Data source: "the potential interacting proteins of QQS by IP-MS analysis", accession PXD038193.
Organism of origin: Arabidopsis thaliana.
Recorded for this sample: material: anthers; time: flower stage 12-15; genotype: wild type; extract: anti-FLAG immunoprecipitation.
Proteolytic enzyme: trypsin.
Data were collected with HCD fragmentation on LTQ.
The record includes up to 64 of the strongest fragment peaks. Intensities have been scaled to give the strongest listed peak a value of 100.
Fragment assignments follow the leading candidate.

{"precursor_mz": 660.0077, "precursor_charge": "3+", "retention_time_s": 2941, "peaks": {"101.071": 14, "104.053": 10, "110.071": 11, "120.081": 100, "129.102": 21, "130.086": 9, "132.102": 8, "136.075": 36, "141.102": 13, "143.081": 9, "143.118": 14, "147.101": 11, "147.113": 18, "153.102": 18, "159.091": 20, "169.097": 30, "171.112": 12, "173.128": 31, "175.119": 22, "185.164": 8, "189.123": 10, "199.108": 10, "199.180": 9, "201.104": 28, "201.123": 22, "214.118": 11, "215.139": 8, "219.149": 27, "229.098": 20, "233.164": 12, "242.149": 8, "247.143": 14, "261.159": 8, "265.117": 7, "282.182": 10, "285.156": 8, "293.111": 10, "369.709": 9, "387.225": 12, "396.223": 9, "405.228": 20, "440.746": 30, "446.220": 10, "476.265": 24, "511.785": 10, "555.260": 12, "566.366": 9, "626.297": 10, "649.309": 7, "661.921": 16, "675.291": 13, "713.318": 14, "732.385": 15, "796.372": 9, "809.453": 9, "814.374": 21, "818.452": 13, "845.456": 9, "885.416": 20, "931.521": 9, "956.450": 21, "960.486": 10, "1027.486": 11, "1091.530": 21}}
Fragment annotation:
ion	m/z
y1	175.119
y5	555.260
y6	626.297
y8	814.374
y9	885.416
y10	956.450
y11	1027.486
b2	169.097
b3	282.182
b4	396.223
b9	809.453
y8-H2O	796.372
a2	141.102
int AAA	214.118
int AAAA	285.156
imm(H)	110.071
Call: PAINSIAAAAAAAATSAGHADR
Confidence in the match: high
Could also be: n/a
Molecular formula: C82H136N28O29
Monoisotopic mass: 1977.0028 Da
Backbone bonds with an ion: 11 of 21